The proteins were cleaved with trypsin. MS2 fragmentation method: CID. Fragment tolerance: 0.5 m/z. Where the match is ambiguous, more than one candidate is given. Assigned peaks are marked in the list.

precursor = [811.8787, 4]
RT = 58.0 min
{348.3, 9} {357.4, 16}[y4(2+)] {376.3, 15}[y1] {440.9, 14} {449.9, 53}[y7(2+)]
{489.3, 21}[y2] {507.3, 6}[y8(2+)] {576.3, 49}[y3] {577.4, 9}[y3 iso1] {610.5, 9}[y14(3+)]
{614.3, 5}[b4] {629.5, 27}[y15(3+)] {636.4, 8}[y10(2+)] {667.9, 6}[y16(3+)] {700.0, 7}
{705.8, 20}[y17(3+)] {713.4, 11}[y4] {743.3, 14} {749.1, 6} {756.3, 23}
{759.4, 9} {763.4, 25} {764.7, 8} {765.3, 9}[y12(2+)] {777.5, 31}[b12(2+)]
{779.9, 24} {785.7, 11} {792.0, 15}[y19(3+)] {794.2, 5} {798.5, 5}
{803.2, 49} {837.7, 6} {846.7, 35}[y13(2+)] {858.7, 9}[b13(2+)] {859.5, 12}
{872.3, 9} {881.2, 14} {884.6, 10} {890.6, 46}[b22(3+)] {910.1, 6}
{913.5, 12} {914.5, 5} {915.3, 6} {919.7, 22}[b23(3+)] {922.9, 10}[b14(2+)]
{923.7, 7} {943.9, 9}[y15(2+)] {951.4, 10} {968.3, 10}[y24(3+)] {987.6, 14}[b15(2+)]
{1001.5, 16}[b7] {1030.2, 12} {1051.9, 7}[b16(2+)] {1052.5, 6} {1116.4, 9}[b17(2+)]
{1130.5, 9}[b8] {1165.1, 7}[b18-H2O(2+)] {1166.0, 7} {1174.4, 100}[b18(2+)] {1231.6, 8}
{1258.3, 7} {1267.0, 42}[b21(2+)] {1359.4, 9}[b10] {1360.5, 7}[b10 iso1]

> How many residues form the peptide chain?
Number of residues: 25.

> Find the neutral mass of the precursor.
It comes to 3243.486 Da, via (m/z − 1.00728) × 4.

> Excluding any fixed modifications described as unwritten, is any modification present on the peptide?
Yes, record a TMT 6/10/11-plex tag on the N-terminus and a TMT 6/10/11-plex tag on K25.

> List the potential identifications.
1) (+229.16)-IAAEEEEENDGHYQEEEDGGAHSLK(+229.16): 99%

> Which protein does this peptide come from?
Autophagy-related protein 2 homolog B (Atg2b, Q80XK6), residues 863 to 887.

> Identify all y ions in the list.
y1, y2, y3, y4, y7, y8, y10, y12, y13, y14, y15, y16, y17, y19 and y24.

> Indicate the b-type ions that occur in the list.
b4, b7, b8, b10, b12, b13, b14, b15, b16, b17, b18, b21, b22 and b23.

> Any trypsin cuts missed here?
No missed cleavages.